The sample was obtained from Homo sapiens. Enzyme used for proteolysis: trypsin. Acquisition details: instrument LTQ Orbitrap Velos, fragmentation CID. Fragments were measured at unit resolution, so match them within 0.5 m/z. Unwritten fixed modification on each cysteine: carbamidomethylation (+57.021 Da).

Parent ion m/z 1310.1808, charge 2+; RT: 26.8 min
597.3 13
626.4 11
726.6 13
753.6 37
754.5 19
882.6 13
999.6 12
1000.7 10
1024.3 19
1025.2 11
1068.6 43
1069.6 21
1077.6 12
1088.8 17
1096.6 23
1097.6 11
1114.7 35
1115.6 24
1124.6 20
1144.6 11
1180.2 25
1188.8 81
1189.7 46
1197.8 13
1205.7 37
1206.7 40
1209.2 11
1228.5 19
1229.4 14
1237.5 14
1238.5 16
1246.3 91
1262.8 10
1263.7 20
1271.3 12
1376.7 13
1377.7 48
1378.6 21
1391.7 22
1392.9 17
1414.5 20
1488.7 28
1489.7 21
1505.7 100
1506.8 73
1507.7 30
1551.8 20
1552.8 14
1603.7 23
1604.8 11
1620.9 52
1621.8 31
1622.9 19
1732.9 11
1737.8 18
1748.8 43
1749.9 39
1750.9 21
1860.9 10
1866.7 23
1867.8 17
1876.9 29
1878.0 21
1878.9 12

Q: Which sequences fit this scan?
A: SLNEEAVKKDNSVHWERPQKPK
Assignment confidence: 0.99

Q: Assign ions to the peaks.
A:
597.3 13 y5
626.4 11 b6-H2O
726.6 13 none
753.6 37 y6 or y12++
754.5 19 none
882.6 13 y7
999.6 12 b9
1000.7 10 b9 13C
1024.3 19 y17++
1025.2 11 none
1068.6 43 y8
1069.6 21 y8 13C
1077.6 12 none
1088.8 17 y18++
1096.6 23 b10-H2O
1097.6 11 none
1114.7 35 b10
1115.6 24 b10 13C
1124.6 20 b19++
1144.6 11 none
1180.2 25 none
1188.8 81 b20++
1189.7 46 none
1197.8 13 none
1205.7 37 y9
1206.7 40 none
1209.2 11 none
1228.5 19 b11
1229.4 14 b11 13C
1237.5 14 none
1238.5 16 none
1246.3 91 none
1262.8 10 none
1263.7 20 none
1271.3 12 none
1376.7 13 none
1377.7 48 none
1378.6 21 none
1391.7 22 y11
1392.9 17 y11 13C
1414.5 20 b13
1488.7 28 y12-NH3
1489.7 21 y12-NH3 13C
1505.7 100 y12
1506.8 73 y12 13C
1507.7 30 none
1551.8 20 b14
1552.8 14 b14 13C
1603.7 23 y13-NH3
1604.8 11 y13-NH3 13C
1620.9 52 y13
1621.8 31 y13 13C
1622.9 19 none
1732.9 11 none
1737.8 18 b15
1748.8 43 y14
1749.9 39 y14 13C
1750.9 21 none
1860.9 10 none
1866.7 23 b16
1867.8 17 b16 13C
1876.9 29 y15
1878.0 21 y15 13C
1878.9 12 none

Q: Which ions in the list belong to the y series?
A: y5, y7, y8, y9, y11, y12, y13, y14, y15, y17 and y18.

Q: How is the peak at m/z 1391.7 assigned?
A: Peak at m/z 1391.7, assigned y11: the last 11 residues (SVHWERPQKPK), charge 1+.

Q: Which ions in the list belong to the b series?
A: b9, b10, b11, b13, b14, b15, b16, b19 and b20.